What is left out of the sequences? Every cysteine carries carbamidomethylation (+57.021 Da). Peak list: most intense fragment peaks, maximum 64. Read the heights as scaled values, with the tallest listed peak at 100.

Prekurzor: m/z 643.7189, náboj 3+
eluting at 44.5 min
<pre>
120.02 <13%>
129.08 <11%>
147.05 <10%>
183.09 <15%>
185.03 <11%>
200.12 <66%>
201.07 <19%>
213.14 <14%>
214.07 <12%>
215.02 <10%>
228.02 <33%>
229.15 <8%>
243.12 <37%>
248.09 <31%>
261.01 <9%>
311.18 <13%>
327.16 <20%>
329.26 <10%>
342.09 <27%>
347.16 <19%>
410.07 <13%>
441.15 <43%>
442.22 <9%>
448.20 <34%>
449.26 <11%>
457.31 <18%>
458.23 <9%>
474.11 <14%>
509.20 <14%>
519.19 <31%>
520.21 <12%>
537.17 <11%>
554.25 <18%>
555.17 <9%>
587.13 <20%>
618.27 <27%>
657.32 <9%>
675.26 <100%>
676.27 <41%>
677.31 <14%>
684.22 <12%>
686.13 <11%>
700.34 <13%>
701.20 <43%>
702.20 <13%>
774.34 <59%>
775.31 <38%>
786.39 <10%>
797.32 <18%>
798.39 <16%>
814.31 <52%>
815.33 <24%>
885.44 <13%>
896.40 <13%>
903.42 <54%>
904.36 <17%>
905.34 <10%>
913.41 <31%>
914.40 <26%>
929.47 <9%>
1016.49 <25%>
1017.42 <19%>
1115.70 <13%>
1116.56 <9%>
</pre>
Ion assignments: 120.02 (immonium F) | 147.05 (y1) | 200.12 (a2) | 228.02 (b2) | 248.09 (y2) | 342.09 (b3) | 347.16 (y3) | 441.15 (b4) | 442.22 (b4 iso1) | 448.20 (y4) | 449.26 (y4 iso1) | 509.20 (y10²⁺) | 519.19 (y5) | 520.21 (y5 iso1) | 537.17 (b5-NH3) | 554.25 (b5) | 555.17 (b5 iso1) | 618.27 (y6) | 657.32 (y7-H2O) | 675.26 (y7) | 676.27 (y7 iso1) | 684.22 (b6-NH3) | 701.20 (b6) | 702.20 (b6 iso1) | 774.34 (y8) | 775.31 (y8 iso1) | 786.39 (a7) | 797.32 (b7-NH3) | 814.31 (b7) | 815.33 (b7 iso1) | 885.44 (a8 or y9-H2O) | 896.40 (b8-NH3) | 903.42 (y9) | 904.36 (y9 iso1) | 913.41 (b8) | 1016.49 (y10) | 1017.42 (y10 iso1) | 1115.70 (y11) | 1116.56 (y11 iso1)
Assignment: NINVIFIVLEVGVATVTK
Confidence in the match: very high
Monoisotopic mass: 1928.1346 Da
Error: +0.1 ppm
Explained intensity: 74%
Species: Drosophila melanogaster
Order not fixed by the main ion series: N1-I2

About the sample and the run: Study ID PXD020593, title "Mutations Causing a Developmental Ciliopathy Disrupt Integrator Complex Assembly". Species listed for the study: Drosophila melanogaster and Homo sapiens. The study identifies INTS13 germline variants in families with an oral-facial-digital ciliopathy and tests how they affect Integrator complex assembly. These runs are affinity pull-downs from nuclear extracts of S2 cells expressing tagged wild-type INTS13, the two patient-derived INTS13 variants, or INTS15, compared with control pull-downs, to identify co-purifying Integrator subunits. The sample: strain: S2. The protease here was trypsin. Note that the instrument was Orbitrap Fusion. Fragment masses are of low resolution, good to about 0.5 m/z.